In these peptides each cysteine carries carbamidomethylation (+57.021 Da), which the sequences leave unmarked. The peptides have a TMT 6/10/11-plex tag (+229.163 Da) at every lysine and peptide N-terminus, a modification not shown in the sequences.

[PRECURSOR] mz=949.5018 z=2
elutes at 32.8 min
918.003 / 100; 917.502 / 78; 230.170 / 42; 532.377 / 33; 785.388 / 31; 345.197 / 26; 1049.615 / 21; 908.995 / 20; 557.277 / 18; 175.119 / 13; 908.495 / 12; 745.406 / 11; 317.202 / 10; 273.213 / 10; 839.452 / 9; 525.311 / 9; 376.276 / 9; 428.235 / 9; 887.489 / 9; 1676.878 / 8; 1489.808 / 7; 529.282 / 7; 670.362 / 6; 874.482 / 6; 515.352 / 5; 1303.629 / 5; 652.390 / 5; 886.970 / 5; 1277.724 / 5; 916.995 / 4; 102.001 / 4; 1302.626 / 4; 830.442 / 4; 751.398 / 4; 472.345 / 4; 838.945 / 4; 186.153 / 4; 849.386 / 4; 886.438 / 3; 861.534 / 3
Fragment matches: y1 +R at 175.12; y2 +K at 532.38; y5 +SIE at 861.53; y7 +TS at 1049.62; y7^2 at 525.31; y9 +LD at 1277.72; b1 +D at 345.20; b5 at 849.39; y2-NH3 at 515.35; y11-CH4SO at 1489.81; b2-CH4SO at 428.24; b3-CH4SO at 557.28; b4-CH4SO at 670.36; b5-CH4SO at 785.39; b6-CH4SO at 886.44; b10-CH4SO at 1302.63; a1 at 317.20; prec-CH4SO^2 at 917.50; intact tag at 230.17; prec-CH4SO^2 iso1 at 918.00; b10-CH4SO iso1 at 1303.63
Possible identities: {"DM[+15.9949]ELDTSSIEKR": "very strong"}
Modified residues: oxidation on M2
Theoretical neutral mass: 1896.9868 Da
Error: +1.2 ppm
Intensity explained: 76%
Bonds covered: 6 of 11
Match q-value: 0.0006
Protein: Ryanodine receptor 1 (Ryr1, E9PZQ0)
Species: Mus musculus
Precursor neutral mass: 1896.989 Da
Order not fixed by the main ion series: M2-E3, L4-D5, T6-S7, S8-E10

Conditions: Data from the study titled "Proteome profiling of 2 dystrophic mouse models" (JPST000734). The sample was taken from Mus musculus. The sample: strain: C57BL/6 background; material: tibialis anterior muscle; health: mixed: healthy and Duchenne muscular dystrophy models; time: 16 weeks of age; multiplexed genotypes: wild type, mdx, mdx52 (3 mice each); fraction: IEF fraction 31. The digesting enzyme was trypsin. The instrument was Q Exactive, and the fragmentation method was HCD.